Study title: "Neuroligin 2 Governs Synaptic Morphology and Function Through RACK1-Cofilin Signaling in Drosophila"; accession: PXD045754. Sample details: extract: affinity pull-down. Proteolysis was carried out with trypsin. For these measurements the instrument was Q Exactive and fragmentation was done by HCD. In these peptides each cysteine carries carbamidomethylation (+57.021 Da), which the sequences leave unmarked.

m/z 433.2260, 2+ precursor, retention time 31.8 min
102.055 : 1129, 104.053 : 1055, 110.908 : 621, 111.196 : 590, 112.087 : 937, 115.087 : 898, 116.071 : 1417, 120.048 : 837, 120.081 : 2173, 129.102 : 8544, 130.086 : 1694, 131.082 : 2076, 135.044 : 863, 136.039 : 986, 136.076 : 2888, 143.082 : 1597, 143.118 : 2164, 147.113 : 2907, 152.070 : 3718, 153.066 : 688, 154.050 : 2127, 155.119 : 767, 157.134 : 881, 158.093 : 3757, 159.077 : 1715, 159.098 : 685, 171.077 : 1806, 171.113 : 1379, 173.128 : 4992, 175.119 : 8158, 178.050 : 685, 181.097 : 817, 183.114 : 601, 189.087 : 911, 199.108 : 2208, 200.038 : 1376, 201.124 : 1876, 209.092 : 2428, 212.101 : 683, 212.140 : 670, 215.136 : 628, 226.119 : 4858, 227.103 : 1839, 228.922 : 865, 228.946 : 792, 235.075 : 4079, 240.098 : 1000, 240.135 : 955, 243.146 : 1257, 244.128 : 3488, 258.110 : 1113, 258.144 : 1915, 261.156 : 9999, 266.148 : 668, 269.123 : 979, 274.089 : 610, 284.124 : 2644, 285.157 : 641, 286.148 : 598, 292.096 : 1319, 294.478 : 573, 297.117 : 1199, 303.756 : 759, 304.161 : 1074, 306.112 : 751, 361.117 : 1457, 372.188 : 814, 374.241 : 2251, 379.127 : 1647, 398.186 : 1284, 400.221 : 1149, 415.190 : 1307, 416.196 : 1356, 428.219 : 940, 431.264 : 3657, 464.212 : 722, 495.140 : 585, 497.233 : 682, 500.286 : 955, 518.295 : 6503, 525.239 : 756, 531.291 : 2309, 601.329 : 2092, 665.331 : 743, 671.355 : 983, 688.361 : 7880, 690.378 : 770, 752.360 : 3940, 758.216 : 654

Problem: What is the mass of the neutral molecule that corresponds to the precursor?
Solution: (m/z − 1.00728) × 2 = 864.437 Da.

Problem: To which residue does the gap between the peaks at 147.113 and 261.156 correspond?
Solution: The difference is 114.043, which corresponds to asparagine (N), residue mass 114.043.

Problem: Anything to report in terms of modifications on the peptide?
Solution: Yes, record oxidation on M3.

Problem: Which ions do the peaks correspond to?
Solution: M immonium at 104.053; y1-H2O at 129.102; y1-NH3 at 130.086; y1 at 147.113; a2 at 173.128; b2-H2O at 183.114; b2 at 201.124; internal SGL-H2O at 240.135; y2-H2O at 243.146; y2-NH3 at 244.128; internal SGL at 258.144; y2 at 261.156; internal M(ox)SG-H2O at 274.089; internal GLN at 285.157; internal M(ox)SG at 292.096; internal SGLN at 372.188; y3 at 374.241; internal SM(ox)SG at 379.127; y4 at 431.264; y5-H2O at 500.286; y5 at 518.295; y6-CH4SO at 601.329; y6 at 665.331; y7-CH4SO at 688.361; y7 at 752.360

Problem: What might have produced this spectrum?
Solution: ISM(ox)SGLNK
Conf.: firm
Also possible: none